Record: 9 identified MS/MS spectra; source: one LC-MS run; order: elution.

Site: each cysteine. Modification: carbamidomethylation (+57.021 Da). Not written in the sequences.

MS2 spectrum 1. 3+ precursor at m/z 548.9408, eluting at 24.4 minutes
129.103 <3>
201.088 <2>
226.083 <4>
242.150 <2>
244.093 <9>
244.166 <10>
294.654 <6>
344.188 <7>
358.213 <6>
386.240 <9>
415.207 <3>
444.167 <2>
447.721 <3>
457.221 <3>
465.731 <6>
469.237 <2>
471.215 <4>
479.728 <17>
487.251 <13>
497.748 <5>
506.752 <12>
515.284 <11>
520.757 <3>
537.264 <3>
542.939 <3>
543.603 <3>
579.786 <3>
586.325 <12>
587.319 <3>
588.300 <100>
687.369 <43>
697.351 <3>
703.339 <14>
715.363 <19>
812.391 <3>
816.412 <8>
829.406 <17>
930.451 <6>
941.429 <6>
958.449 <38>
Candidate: KSAVEAQ[+0.9840]NEVTENPK (very high, 99%)
Formula: C68H113N19O28
Theoretical neutral mass: 1643.8002 Da
Explained intensity: 87%
Observed mass: 1643.801 Da
Residues the ladder does not order: K1-V4, P14-K15
Explained peaks: y5 at 588.300, y6 at 687.369, b9 at 958.449, b7 at 715.363, b9 2+ at 479.728, b8 at 829.406, y4 at 487.251, b6 at 586.325, b5 at 515.284, y2 at 244.166, b4 at 386.240, internal Q[+0.9840]N at 244.093, y7 at 816.412, y6 2+ at 344.188, y3 at 358.213, b9-NH3 at 941.429, y8 2+ at 465.731, y8 at 930.451, y5 2+ at 294.654, b9-NH3 2+ at 471.215, b11 2+ at 579.786, y1-H2O at 129.103, b7-H2O at 697.351, precursor-H2O 3+ at 542.939, b8 2+ at 415.207, y8-NH3 2+ at 457.221, y4-H2O at 469.237, internal EA at 201.088

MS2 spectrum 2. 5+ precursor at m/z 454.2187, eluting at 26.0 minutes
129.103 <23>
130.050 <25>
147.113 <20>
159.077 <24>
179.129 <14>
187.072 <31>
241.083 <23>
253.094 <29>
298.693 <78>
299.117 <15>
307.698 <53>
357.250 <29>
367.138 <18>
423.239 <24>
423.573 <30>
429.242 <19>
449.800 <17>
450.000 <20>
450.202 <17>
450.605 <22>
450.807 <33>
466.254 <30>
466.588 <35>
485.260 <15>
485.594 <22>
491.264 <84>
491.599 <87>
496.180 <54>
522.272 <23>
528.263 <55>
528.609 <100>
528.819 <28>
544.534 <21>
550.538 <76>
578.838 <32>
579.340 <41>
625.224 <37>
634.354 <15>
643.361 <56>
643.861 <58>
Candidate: [+42.0106]-DHNEEEGEETGLRDEKPIK (high, 85%)
Formula: C93H147N27O39
Theoretical neutral mass: 2266.0349 Da
Explained intensity: 47%
Observed mass: 2266.057 Da
Residues the ladder does not order: D1-E6, G7-E8, T10-D14, E15-K16, P17-I18
Explained peaks: y13 3+ M+1 at 491.599, y13 3+ at 491.264, y5-H2O 2+ at 298.693, y11 2+ M+1 at 643.861, y11 2+ at 643.361, y5 2+ at 307.698, y10 2+ M+1 at 579.340, precursor-NH3 5+ at 450.807, y10 2+ at 578.838, y3 at 357.250, a1 at 130.050, y1-H2O at 129.103, y1 at 147.113, y11 3+ at 429.242, y11-H2O 2+ at 634.354, y3 2+ at 179.129

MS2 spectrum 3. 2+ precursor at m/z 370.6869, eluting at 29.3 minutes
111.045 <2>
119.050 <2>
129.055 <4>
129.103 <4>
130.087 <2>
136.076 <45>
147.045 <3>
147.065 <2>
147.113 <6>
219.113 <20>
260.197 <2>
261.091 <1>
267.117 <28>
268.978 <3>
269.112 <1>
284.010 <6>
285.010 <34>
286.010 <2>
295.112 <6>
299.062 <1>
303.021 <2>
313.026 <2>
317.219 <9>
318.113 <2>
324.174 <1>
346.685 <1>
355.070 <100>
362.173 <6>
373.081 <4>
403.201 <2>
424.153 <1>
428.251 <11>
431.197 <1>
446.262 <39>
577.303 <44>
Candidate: YMQ[+0.9840]GLK (very high, 99%)
Formula: C33H53N7O10S
Theoretical neutral mass: 739.3575 Da
Explained intensity: 52%
Observed mass: 739.359 Da
Residues the ladder does not order: none
Explained peaks: Y immonium at 136.076, y5 at 577.303, y4 at 446.262, a2 at 267.117, y4-H2O at 428.251, y3 at 317.219, precursor-NH3 2+ at 362.173, y1 at 147.113, b2 at 295.112, y1-H2O at 129.103, y1-NH3 at 130.087, internal MQ[+0.9840]G at 318.113, y2 at 260.197, internal MQ[+0.9840] at 261.091, b3 at 424.153, internal MQ[+0.9840]GL at 431.197

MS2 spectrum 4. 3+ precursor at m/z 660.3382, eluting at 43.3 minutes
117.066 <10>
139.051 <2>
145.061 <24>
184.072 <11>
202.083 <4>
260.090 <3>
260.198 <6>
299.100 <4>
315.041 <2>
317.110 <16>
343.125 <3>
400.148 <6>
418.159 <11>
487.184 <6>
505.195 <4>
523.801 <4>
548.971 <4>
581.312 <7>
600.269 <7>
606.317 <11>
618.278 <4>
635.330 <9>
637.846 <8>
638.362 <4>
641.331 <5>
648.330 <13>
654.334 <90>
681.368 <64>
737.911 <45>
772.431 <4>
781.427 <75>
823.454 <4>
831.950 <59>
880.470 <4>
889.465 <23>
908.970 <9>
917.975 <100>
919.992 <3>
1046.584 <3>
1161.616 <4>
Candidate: GSGDTSISIDTEASIREIK (very high, 99%)
Formula: C81H139N23O34
Theoretical neutral mass: 1977.9855 Da
Explained intensity: 92%
Observed mass: 1977.993 Da
Residues the ladder does not order: T11-E17, I18-K19
Explained peaks: y17 2+ at 917.975, precursor-H2O 3+ at 654.334, y14 2+ at 781.427, y12 2+ at 681.368, y15 2+ at 831.950, y13 2+ at 737.911, b2 at 145.061, y16 2+ at 889.465, b4 at 317.110, b3-H2O at 184.072, b5 at 418.159, a2 at 117.066, y17-H2O 2+ at 908.970, y11 2+ at 637.846, y10 2+ at 581.312, b7-H2O at 600.269, y2 at 260.198, b5-H2O at 400.148, b6-H2O at 487.184, y18 3+ at 641.331, y10 at 1161.616, y16-H2O 2+ at 880.470, y9 2+ at 523.801, b7 at 618.278, b6 at 505.195, b3 at 202.083, y14-H2O 2+ at 772.431, b4-H2O at 299.100, y9 at 1046.584, internal SGD at 260.090

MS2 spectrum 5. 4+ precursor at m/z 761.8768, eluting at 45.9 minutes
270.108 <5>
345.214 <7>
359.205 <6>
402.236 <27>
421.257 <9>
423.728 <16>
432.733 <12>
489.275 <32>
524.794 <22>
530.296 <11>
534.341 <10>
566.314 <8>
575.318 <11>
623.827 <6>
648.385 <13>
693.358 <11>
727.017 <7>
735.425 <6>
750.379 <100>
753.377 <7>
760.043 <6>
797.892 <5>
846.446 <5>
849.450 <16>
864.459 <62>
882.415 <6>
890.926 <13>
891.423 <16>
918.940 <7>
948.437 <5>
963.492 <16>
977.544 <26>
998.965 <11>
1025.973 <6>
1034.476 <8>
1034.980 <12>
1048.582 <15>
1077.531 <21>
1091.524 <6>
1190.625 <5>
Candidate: HGIILNSEIATN[+0.9840]GETSDTLNNVGYQGPTK (very high, 99%)
Formula: C129H206N36O49
Theoretical neutral mass: 3043.4734 Da
Explained intensity: 94%
Observed mass: 3043.478 Da
Residues the ladder does not order: H1-I4, S7-E8, G13-E14, T15-T18, P27-K29
Explained peaks: y7 at 750.379, b8 at 864.459, b9 2+ at 489.275, y4 at 402.236, b9 at 977.544, b10 2+ at 524.794, y10 at 1077.531, y17 2+ M+1 at 891.423, y8 at 849.450, y9 at 963.492, b8-H2O 2+ at 423.728, b10 at 1048.582, b6 at 648.385, y17 2+ at 890.926, b8 2+ at 432.733, y20 2+ M+1 at 1034.980, y6 at 693.358, y19 2+ at 998.965, y5 at 530.296, b11 2+ at 575.318, b5 at 534.341, b4 at 421.257, b11-H2O 2+ at 566.314, y20 2+ at 1034.476, b18-H2O 2+ at 918.940, y3 at 345.214, y20-NH3 2+ at 1025.973, y17-NH3 2+ at 882.415, b12-H2O 2+ at 623.827, b7-H2O 2+ at 359.205, y18 2+ at 948.437, b8-H2O at 846.446, y11 at 1190.625, y15 2+ at 797.892

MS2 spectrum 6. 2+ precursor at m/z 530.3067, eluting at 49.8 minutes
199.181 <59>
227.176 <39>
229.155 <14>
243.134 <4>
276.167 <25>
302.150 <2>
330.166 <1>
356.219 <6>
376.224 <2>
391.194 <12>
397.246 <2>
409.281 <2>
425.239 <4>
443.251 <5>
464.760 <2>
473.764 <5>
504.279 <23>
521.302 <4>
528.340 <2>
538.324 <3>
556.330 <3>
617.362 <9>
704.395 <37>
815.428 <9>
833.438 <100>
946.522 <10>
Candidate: LLQ[+0.9840]SLLDTR (very high, 99%)
Formula: C46H82N12O16
Theoretical neutral mass: 1058.5972 Da
Explained intensity: 94%
Observed mass: 1058.599 Da
Residues the ladder does not order: T8-R9
Explained peaks: y7 at 833.438, a2 at 199.181, b2 at 227.176, y6 at 704.395, y2 at 276.167, y4 at 504.279, y3 at 391.194, y8 at 946.522, y5 at 617.362, y7-H2O at 815.428, b3 at 356.219, b4 at 443.251, y8 2+ at 473.764, b4-H2O at 425.239, internal LQ[+0.9840] at 243.134, precursor-H2O 2+ at 521.302, b5 at 556.330, b5-H2O at 538.324, a5 at 528.340, y8-H2O 2+ at 464.760, internal LQ[+0.9840]S at 330.166

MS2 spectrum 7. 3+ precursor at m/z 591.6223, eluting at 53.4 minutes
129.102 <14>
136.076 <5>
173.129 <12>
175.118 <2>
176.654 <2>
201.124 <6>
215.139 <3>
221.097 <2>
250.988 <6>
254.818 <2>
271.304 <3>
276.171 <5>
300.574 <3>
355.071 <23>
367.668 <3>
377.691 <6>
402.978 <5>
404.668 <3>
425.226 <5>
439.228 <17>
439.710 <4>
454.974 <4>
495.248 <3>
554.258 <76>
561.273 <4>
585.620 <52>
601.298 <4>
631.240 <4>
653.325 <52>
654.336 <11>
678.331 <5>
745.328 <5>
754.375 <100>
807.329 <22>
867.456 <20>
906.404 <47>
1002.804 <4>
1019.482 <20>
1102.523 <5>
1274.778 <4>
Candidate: FKN[+0.9840]WDDVLTVDYTR (very high, 98%)
Formula: C81H117N19O26
Theoretical neutral mass: 1771.8417 Da
Explained intensity: 80%
Observed mass: 1771.845 Da
Residues the ladder does not order: F1-K2, N3-D6, Y12-T13
Explained peaks: y6 at 754.375, y4 at 554.258, y5 at 653.325, precursor-H2O 3+ at 585.620, b7 at 906.404, b6 at 807.329, b8 at 1019.482, y7 at 867.456, y3 at 439.228, internal TV-CO at 173.129, y6 2+ at 377.691, internal TV at 201.124, b2 at 276.171, Y immonium at 136.076, b9-H2O at 1102.523, y7-H2O 2+ at 425.226, b10-H2O 2+ at 601.298, internal LT at 215.139, y1 at 175.118

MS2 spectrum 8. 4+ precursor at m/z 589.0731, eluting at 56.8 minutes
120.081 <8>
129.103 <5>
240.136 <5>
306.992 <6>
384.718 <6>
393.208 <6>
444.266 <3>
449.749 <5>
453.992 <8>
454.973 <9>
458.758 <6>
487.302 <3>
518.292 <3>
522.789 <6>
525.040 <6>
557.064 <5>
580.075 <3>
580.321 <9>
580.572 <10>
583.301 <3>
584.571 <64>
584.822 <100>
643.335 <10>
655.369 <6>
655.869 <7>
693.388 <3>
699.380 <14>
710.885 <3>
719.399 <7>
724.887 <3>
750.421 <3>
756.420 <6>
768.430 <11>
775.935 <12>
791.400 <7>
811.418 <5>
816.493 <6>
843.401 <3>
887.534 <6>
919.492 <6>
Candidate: EKHAHSILQFQFAEVKEALK (high, 90%)
Formula: C108H169N29O30
Theoretical neutral mass: 2352.2590 Da
Explained intensity: 69%
Observed mass: 2352.263 Da
Residues the ladder does not order: E1-K2, H3-I7, F10-F12, E14-K20
Explained peaks: precursor-NH3 4+ at 584.822, precursor-H2O 4+ at 584.571, y18 3+ at 699.380, y13 2+ at 775.935, F immonium at 120.081, y11 2+ M+1 at 655.869, y12 2+ at 719.399, b9 2+ at 522.789, y11 2+ at 655.369, b7-H2O 2+ at 393.208, y8 at 887.534, y7 at 816.493, b8 2+ at 458.758, b2-H2O at 240.136, y1-H2O at 129.103, b8-H2O 2+ at 449.749, y12-NH3 2+ at 710.885, b12-H2O 2+ at 724.887, y8 2+ at 444.266

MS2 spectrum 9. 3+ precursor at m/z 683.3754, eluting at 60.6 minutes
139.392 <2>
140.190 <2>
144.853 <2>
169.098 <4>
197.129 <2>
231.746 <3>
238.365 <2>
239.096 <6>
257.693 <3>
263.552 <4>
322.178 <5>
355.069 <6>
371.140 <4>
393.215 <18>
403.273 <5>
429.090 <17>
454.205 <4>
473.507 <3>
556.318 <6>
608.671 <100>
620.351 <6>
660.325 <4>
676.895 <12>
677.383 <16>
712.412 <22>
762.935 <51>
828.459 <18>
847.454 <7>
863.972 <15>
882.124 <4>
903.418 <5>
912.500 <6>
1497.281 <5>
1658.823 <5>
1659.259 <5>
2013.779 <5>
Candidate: [-17.0265]-QLPAMTALQTLHLRSTQR (high, 90%)
Formula: C88H150N28O26S
Theoretical neutral mass: 2047.0997 Da
Explained intensity: 73%
Observed mass: 2047.104 Da
Residues the ladder does not order: Q1-L2, T10-R18
Explained peaks: y16 3+ at 608.671, y13 2+ at 762.935, y12 2+ at 712.412, b4 at 393.215, y14 2+ at 828.459, precursor-H2O 3+ at 677.383, y15 2+ at 863.972, y11 2+ at 676.895, y9 2+ at 556.318, y16 2+ at 912.500, y10 2+ at 620.351, b3 at 322.178, internal PA at 169.098, a2 at 197.129

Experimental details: In terms of species, the sample is from Homo sapiens. Protein cleavage by trypsin. Fragmentation technique: HCD.